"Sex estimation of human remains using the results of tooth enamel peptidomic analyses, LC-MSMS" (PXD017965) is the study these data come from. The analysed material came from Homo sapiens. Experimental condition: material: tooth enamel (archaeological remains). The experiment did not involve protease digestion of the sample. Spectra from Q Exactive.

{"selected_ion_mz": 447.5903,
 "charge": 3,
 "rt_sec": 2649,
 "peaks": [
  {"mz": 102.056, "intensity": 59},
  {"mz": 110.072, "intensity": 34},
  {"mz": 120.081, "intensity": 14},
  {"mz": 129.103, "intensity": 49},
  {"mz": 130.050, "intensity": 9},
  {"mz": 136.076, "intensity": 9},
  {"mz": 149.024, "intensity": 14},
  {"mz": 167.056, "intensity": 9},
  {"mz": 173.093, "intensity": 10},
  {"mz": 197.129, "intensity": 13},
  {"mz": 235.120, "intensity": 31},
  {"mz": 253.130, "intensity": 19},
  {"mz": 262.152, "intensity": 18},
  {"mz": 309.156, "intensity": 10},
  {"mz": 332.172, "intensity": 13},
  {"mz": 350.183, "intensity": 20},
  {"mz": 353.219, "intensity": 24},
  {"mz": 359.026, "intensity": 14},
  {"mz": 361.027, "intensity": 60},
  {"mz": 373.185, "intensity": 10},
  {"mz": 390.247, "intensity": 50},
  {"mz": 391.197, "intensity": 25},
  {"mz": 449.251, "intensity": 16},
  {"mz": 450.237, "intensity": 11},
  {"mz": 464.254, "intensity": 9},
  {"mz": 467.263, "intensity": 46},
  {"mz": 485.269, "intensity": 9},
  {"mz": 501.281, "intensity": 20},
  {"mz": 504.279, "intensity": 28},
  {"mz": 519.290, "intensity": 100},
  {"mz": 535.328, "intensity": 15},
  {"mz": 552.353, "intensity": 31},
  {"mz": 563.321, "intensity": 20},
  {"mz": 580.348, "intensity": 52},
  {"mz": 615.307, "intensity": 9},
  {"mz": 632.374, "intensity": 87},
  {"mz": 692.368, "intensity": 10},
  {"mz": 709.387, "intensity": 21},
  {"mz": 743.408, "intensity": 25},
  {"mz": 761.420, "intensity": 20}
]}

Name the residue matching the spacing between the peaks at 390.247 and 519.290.
The gap amounts to 129.043; the matching residue is glutamate (E) at residue mass 129.043.

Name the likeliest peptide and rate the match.
(-17.03)-QLKNIEIESRK [99%]

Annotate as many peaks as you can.
390.247 (y3); 519.290 (y4); 632.374 (y5); 761.420 (y6); 353.219 (b3); 467.263 (b4); 580.348 (b5); 709.387 (b6); 129.103 (y1-H2O); 501.281 (y4-H2O); 743.408 (y6-H2O); 449.251 (b4-H2O); 450.237 (b4-NH3); 563.321 (b5-NH3); 692.368 (b6-NH3); 197.129 (a2); 552.353 (a5); 373.185 (internal-ESR); 102.056 (imm. E)

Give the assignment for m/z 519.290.
The peak at m/z 519.290 is the ion y4, which here means the last 4 residues (ESRK), charge 1+.

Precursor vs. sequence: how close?
The m/z should be 447.5893 in theory, so the error is +2.3 ppm.